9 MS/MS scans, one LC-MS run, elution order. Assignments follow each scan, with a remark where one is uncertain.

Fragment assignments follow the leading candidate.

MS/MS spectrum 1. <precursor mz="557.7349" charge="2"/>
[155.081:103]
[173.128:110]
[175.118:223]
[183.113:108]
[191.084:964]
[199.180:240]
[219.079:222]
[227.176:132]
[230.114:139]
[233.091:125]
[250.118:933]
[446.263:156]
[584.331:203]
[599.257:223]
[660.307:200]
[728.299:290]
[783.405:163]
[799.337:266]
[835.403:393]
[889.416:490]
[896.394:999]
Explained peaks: 175.118 = y1+, 599.257 = y4+, 728.299 = y5+, 799.337 = y6+, 896.394 = y7+, 219.079 = b2+, 155.081 = b2-CH4SO+, 191.084 = a2+
Interpretation: M[+15.9949]APAESYC[+71.0371]R - 70%

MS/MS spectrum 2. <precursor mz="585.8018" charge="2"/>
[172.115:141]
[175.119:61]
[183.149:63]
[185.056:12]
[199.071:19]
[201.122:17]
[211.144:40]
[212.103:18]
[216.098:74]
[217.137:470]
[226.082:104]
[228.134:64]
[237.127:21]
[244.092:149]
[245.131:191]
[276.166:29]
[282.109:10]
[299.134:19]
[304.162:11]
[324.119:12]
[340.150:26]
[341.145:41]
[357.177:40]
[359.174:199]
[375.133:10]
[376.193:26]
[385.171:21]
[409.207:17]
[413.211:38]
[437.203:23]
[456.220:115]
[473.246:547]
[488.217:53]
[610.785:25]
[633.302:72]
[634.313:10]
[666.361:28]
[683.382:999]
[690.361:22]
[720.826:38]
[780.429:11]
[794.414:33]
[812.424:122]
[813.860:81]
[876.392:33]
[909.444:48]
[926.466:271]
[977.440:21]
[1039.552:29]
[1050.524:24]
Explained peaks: no ion series assigned
Interpretation: unassigned

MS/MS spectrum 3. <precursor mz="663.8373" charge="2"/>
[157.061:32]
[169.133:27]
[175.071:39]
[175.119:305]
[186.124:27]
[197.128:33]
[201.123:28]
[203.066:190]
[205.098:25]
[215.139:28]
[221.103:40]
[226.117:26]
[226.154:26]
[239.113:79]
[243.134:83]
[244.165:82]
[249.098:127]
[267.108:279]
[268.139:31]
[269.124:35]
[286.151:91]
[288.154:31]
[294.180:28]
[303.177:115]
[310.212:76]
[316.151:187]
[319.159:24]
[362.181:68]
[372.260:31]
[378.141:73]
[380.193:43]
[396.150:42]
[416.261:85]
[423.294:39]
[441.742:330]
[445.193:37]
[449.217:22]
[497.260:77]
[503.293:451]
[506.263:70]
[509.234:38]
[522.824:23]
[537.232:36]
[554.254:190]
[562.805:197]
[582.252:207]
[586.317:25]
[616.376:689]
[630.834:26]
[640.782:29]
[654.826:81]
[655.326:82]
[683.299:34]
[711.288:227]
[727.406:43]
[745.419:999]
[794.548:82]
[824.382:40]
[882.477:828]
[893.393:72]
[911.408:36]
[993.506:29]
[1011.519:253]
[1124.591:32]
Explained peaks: no ion series assigned
Interpretation: unidentified

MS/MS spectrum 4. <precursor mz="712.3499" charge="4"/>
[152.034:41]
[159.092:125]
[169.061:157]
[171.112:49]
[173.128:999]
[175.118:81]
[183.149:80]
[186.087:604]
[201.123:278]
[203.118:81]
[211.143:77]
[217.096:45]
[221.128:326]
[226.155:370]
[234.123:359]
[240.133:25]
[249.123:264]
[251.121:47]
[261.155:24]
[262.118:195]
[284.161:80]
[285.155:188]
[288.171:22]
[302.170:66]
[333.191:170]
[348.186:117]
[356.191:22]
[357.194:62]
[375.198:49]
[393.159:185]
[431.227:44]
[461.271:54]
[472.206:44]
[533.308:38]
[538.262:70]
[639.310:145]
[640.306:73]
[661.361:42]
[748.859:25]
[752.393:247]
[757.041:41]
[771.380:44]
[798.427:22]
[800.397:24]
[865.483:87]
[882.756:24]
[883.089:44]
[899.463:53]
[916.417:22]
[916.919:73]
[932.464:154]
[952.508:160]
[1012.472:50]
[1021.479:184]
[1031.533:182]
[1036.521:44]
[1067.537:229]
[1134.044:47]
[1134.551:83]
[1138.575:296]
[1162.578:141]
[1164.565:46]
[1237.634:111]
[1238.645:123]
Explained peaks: no ion series assigned
Interpretation: unidentified

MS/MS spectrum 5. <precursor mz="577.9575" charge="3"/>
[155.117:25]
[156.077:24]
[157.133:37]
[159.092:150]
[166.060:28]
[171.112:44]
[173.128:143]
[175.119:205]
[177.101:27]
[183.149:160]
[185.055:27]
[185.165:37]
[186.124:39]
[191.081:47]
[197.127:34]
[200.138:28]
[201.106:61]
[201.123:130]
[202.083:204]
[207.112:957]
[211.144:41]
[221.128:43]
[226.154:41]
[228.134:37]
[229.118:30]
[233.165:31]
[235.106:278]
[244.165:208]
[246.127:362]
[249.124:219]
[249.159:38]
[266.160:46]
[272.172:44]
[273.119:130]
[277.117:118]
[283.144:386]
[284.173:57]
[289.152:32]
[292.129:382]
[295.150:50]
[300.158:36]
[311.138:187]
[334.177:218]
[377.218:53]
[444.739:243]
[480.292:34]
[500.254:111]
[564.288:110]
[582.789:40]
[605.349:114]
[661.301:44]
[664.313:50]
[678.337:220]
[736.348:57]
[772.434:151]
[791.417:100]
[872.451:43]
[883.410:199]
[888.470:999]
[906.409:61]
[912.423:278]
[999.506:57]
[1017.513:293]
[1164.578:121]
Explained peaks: 175.119 = y1+, 564.288 = y4+, 678.337 = y5+, 791.417 = y6+, 888.470 = y7+, 444.739 = y7++, 1017.513 = y8+, 1164.578 = y9+, 582.789 = y9++, 235.106 = b2+, 292.129 = b3+, 661.301 = y5-NH3+, 999.506 = y8-H2O+, 500.254 = y8-H2O++, 207.112 = a2+, 171.112 = int. GL, 183.149 = int. PL-CO, 200.138 = int. LN-CO, 211.144 = int. PL, 228.134 = int. LN, 249.124 = int. FE-CO, 277.117 = int. FE, 283.144 = int. YF-CO, 311.138 = int. YF, 334.177 = int. YGL
Interpretation: AYGLYFEPLNC[+57.0215]SK[+14.0157]R - 85%
Modifications: carbamidomethylation on C11 and methylation on K13; Calculated mass: 1730.8450 Da; Precursor mass error: +3.3 ppm; Intensity explained: 64%; Order not fixed by the main ion series: A1-Y2, L4-Y5, C11-K13

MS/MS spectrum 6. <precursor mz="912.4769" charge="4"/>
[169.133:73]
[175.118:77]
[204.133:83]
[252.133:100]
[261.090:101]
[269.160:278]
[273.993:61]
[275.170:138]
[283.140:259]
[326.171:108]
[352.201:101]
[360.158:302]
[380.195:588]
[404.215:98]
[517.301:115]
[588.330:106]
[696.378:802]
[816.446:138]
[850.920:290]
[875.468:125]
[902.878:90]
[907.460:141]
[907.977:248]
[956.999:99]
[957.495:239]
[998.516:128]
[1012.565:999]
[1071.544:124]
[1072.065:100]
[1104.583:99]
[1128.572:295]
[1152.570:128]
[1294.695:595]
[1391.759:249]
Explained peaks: no ion series assigned
Interpretation: unidentified

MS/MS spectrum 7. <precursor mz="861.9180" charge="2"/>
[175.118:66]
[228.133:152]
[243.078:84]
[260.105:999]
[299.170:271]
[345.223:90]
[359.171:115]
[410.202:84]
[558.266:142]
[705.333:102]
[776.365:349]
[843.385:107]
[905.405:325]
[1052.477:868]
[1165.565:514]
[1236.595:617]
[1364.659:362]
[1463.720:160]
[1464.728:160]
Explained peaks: 1052.477 = y9+, 1165.565 = y10+, 1236.595 = y11+, 1463.720 = y13+, 260.105 = b2+, 243.078 = b2-NH3+, 1464.728 = y13+ isotope
Interpretation: MQARAIM[+15.9949]E[+14.0157]AAC[+57.0215]ELAK - 10%; MQARAIM[+15.9949]EAAC[+57.0215]E[+14.0157]LAK - 10%

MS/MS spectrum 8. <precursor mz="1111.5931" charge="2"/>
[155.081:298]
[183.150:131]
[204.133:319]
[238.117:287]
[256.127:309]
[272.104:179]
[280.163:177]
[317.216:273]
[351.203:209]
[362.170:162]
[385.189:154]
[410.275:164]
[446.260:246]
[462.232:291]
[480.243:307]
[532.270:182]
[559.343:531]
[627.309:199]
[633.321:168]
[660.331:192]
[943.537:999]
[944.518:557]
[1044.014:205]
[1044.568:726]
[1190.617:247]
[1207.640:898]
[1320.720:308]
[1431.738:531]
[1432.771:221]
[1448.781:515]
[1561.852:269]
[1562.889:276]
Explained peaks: 204.133 = y2+, 317.216 = y3+, 446.260 = y4+, 559.343 = y5+, 943.537 = y8+, 1044.568 = y9+, 1207.640 = y10+, 1320.720 = y11+, 1448.781 = y12+, 1561.852 = y13+, 1190.617 = y10-NH3+, 1431.738 = y12-NH3+, 480.243 = b5-H2O+, 155.081 = int. GP, 238.117 = int. GPT-H2O, 256.127 = int. GPT, 272.104 = int. PC[+71.0371], 362.170 = int. PTY, 385.189 = int. PC[+71.0371]I
Interpretation: EIGPTYLQLYTPC[+71.0371]ILEIGK - 50%; EIGPTYIQLYTPC[+71.0371]ILEIGK - 20%

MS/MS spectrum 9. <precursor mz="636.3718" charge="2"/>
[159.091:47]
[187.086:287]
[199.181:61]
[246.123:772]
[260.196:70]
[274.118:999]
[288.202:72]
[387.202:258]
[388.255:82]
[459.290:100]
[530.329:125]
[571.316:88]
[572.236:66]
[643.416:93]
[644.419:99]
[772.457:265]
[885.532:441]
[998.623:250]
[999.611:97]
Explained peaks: no ion series assigned
Interpretation: no peptide assigned

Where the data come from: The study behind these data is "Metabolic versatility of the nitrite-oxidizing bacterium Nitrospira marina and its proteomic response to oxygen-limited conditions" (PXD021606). The sample comes from Nitrospira marina Nb-295. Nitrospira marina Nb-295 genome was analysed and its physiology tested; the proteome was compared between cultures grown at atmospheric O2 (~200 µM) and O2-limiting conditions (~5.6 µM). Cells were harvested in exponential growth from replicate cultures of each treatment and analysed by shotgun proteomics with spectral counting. Conditions of this sample: strain: Nb-295; material: cells. Digestion was done with trypsin. The peptides were measured on Q Exactive.